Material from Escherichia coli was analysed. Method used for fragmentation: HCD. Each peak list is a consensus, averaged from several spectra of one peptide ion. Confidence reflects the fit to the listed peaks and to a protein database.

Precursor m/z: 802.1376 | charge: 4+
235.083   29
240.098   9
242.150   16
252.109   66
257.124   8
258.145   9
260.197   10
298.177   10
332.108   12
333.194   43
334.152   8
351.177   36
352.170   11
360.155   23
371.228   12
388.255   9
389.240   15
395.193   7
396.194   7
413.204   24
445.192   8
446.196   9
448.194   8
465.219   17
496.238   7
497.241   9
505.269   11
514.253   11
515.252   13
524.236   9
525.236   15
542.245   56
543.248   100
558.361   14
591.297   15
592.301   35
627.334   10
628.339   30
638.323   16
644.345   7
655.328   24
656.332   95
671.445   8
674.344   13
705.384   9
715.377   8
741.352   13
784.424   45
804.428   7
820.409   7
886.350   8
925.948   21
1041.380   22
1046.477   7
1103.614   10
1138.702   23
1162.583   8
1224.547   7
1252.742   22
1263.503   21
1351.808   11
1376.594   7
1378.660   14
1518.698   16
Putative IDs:
#1 IQQQQDIDN[+0.9840]GTLPDFISETASIRDADWK: probable
PTMs: deamidation on N9 | Bonds covered: 7 of 27 | Organism: Escherichia coli
Peak labels:
235.083   29 (?)
240.098   9 (?)
242.150   16 (b_2)
252.109   66 (?)
257.124   8 (?)
258.145   9 (?)
260.197   10 (?)
298.177   10 (?)
332.108   12 (?)
333.194   43 (y_2)
334.152   8 (?)
351.177   36 (?)
352.170   11 (?)
360.155   23 (?)
371.228   12 (?)
388.255   9 (?)
389.240   15 (?)
395.193   7 (?)
396.194   7 (?)
413.204   24 (?)
445.192   8 (?)
446.196   9 (?)
448.194   8 (?)
465.219   17 (?)
496.238   7 (?)
497.241   9 (?)
505.269   11 (?)
514.253   11 (?)
515.252   13 (?)
524.236   9 (?)
525.236   15 (?)
542.245   56 (?)
543.248   100 (?)
558.361   14 (?)
591.297   15 (?)
592.301   35 (?)
627.334   10 (?)
628.339   30 (?)
638.323   16 (?)
644.345   7 (?)
655.328   24 (y_17³⁺)
656.332   95 (?)
671.445   8 (?)
674.344   13 (?)
705.384   9 (?)
715.377   8 (?)
741.352   13 (b_6)
784.424   45 (?)
804.428   7 (?)
820.409   7 (?)
886.350   8 (?)
925.948   21 (y_16²⁺)
1041.380   22 (?)
1046.477   7 (?)
1103.614   10 (?)
1138.702   23 (?)
1162.583   8 (y_10)
1224.547   7 (b_11-H2O)
1252.742   22 (?)
1263.503   21 (?)
1351.808   11 (?)
1376.594   7 (?)
1378.660   14 (y_12)
1518.698   16 (?)